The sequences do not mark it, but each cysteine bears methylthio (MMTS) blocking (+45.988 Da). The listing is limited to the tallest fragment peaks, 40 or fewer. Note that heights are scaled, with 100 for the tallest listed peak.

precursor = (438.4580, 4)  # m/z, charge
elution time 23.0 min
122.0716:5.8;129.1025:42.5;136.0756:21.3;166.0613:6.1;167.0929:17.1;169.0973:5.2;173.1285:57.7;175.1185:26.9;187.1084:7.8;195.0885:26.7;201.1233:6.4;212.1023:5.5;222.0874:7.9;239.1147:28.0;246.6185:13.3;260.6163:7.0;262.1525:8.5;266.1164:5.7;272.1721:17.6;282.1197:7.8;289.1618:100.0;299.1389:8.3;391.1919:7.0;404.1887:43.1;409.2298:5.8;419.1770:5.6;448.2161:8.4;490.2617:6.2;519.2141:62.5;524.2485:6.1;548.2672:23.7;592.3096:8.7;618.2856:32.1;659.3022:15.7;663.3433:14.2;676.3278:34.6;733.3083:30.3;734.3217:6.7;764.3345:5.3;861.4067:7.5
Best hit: THSGHLEQKDVDDNR
Reliability: 99%
Modifications: none
Chemical formula: C70H111N25O28
Calculated mass: 1749.8030 Da
Precursor error: -0.1 ppm
Share of listed intensity explained: 52%
Backbone bonds with an ion: 9 of 14
From protein: Uncharacterized protein YHR097C (YHR097C, P38809)
Residues: 313-327
Explained peaks:
122.0716:5.8 n/a;129.1025:42.5 n/a;136.0756:21.3 n/a;166.0613:6.1 n/a;167.0929:17.1 int. GH-CO;169.0973:5.2 n/a;173.1285:57.7 n/a;175.1185:26.9 y1;187.1084:7.8 n/a;195.0885:26.7 int. GH;201.1233:6.4 n/a;212.1023:5.5 n/a;222.0874:7.9 n/a;239.1147:28.0 b2;246.6185:13.3 n/a;260.6163:7.0 b5 2+;262.1525:8.5 n/a;266.1164:5.7 n/a;272.1721:17.6 n/a;282.1197:7.8 int. HSG;289.1618:100.0 y2;299.1389:8.3 n/a;391.1919:7.0 n/a;404.1887:43.1 y3;409.2298:5.8 n/a;419.1770:5.6 int. HSGH;448.2161:8.4 n/a;490.2617:6.2 n/a;519.2141:62.5 y4;524.2485:6.1 n/a;548.2672:23.7 n/a;592.3096:8.7 n/a;618.2856:32.1 y5;659.3022:15.7 n/a;663.3433:14.2 n/a;676.3278:34.6 n/a;733.3083:30.3 y6;734.3217:6.7 n/a;764.3345:5.3 n/a;861.4067:7.5 y7

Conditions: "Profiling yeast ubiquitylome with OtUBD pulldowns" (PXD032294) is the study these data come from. This sample is of Saccharomyces cerevisiae origin. Sample conditions: material: whole cell lysate, affinity pulldown eluate; medium: YPD; time: mid-exponential phase. The enzyme used for digestion was trypsin. Data were collected on Q Exactive.